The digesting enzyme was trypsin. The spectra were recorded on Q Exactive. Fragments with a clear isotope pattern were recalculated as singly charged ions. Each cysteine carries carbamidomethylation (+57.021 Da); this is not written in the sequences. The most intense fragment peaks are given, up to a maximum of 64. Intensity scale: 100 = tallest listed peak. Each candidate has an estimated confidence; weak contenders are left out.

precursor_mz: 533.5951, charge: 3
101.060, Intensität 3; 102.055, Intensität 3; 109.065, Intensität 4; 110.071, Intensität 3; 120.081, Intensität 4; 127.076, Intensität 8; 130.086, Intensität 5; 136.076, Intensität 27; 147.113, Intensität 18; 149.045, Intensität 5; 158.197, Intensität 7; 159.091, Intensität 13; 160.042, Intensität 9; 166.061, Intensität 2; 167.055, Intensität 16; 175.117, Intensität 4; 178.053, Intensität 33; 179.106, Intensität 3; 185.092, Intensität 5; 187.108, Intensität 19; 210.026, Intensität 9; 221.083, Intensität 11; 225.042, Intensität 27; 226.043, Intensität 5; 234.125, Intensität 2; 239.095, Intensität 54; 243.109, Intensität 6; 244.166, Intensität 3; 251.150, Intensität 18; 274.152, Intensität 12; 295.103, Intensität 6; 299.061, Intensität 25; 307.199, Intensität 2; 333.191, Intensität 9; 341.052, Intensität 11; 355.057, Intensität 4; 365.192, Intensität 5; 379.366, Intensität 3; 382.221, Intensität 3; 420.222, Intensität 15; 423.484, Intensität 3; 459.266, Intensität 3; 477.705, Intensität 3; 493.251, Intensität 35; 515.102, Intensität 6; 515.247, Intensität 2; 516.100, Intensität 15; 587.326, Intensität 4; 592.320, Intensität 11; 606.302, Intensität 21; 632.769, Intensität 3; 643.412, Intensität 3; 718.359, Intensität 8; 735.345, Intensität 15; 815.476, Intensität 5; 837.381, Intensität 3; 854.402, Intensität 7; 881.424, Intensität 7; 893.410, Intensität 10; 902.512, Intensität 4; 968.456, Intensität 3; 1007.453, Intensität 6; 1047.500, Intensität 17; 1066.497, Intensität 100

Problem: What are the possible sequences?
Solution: LHNQVNGTEWSWK (confidence 99%)

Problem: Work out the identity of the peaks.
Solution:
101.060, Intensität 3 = n/a; 102.055, Intensität 3 = immonium E; 109.065, Intensität 4 = n/a; 110.071, Intensität 3 = immonium H; 120.081, Intensität 4 = n/a; 127.076, Intensität 8 = n/a; 130.086, Intensität 5 = y1-NH3; 136.076, Intensität 27 = n/a; 147.113, Intensität 18 = y1; 149.045, Intensität 5 = n/a; 158.197, Intensität 7 = n/a; 159.091, Intensität 13 = immonium W; 160.042, Intensität 9 = n/a; 166.061, Intensität 2 = n/a; 167.055, Intensität 16 = n/a; 175.117, Intensität 4 = n/a; 178.053, Intensität 33 = n/a; 179.106, Intensität 3 = n/a; 185.092, Intensität 5 = n/a; 187.108, Intensität 19 = n/a; 210.026, Intensität 9 = n/a; 221.083, Intensität 11 = n/a; 225.042, Intensität 27 = n/a; 226.043, Intensität 5 = n/a; 234.125, Intensität 2 = n/a; 239.095, Intensität 54 = n/a; 243.109, Intensität 6 = n/a; 244.166, Intensität 3 = n/a; 251.150, Intensität 18 = b2; 274.152, Intensität 12 = n/a; 295.103, Intensität 6 = n/a; 299.061, Intensität 25 = n/a; 307.199, Intensität 2 = n/a; 333.191, Intensität 9 = y2; 341.052, Intensität 11 = n/a; 355.057, Intensität 4 = n/a; 365.192, Intensität 5 = b3; 379.366, Intensität 3 = n/a; 382.221, Intensität 3 = n/a; 420.222, Intensität 15 = y3; 423.484, Intensität 3 = n/a; 459.266, Intensität 3 = n/a; 477.705, Intensität 3 = n/a; 493.251, Intensität 35 = b4; 515.102, Intensität 6 = n/a; 515.247, Intensität 2 = n/a; 516.100, Intensität 15 = n/a; 587.326, Intensität 4 = n/a; 592.320, Intensität 11 = b5; 606.302, Intensität 21 = y4; 632.769, Intensität 3 = n/a; 643.412, Intensität 3 = n/a; 718.359, Intensität 8 = n/a; 735.345, Intensität 15 = y5; 815.476, Intensität 5 = n/a; 837.381, Intensität 3 = n/a; 854.402, Intensität 7 = n/a; 881.424, Intensität 7 = n/a; 893.410, Intensität 10 = y7; 902.512, Intensität 4 = n/a; 968.456, Intensität 3 = n/a; 1007.453, Intensität 6 = y8; 1047.500, Intensität 17 = n/a; 1066.497, Intensität 100 = n/a

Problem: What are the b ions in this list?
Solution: b2, b3, b4 and b5.

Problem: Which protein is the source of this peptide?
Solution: Exportin-1 (XPO1, O14980), residues 480 to 492.